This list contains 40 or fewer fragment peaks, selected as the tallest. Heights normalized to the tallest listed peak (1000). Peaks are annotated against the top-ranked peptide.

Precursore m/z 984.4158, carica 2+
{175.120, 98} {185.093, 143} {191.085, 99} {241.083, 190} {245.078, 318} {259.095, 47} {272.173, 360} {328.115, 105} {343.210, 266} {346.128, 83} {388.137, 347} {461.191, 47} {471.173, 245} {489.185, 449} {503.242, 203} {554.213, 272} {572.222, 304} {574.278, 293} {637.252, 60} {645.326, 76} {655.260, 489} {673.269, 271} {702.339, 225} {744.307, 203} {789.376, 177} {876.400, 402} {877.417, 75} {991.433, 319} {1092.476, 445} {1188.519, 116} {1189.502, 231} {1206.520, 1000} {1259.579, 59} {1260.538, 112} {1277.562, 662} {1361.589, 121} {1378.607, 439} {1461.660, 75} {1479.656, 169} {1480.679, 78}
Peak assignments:
  175.120 y1 +R
  272.173 y2 +P
  343.210 y3 +A
  503.242 y4 +C(+57.02)
  574.278 y5 +A
  702.339 y7 +GA
  789.376 y8 +S
  876.400 y9 +S
  991.433 y10 +D
  1092.476 y11 +T
  1206.520 y12 +N
  1277.562 y13 +A
  1378.607 y14 +T
  1479.656 y15 +T
  259.095 b2 +(+42.01)-TD
  388.137 b3 +E
  489.185 b4 +T
  1188.519 y12-H2O
  1189.502 y12-NH3
  1260.538 y13-NH3
  1361.589 y14-NH3
  1461.660 y15-H2O
  241.083 b2-H2O
  471.173 b4-H2O
  572.222 b5-H2O
  673.269 b6-H2O
  744.307 b7-H2O
  461.191 a4
  245.078 int(DE)
  328.115 int(DET-H2O)
  346.128 int(DET)
Rank 1: (+42.01)-TDETTTANTDSSGAAC(+57.02)APR
Chance of being right: 0.99
Modified residues: acetylation on the N-terminus and carbamidomethylation on C16
Calculated mass: 1966.8174 Da
Precursor error: -0.2 ppm
Matched intensity: 86%
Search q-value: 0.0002
Precursor neutral mass: 1966.817 Da
Stretches of unproven order: T1-D2, G13-A14

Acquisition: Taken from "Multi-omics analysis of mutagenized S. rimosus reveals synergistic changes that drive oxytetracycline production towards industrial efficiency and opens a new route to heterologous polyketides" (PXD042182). The sample analysed here came from Streptomyces rimosus subsp. rimosus. The sample: material: cells. The protease used was trypsin. Spectra from Q Exactive HF. Charge deconvolution was applied to those fragments whose charge was readable.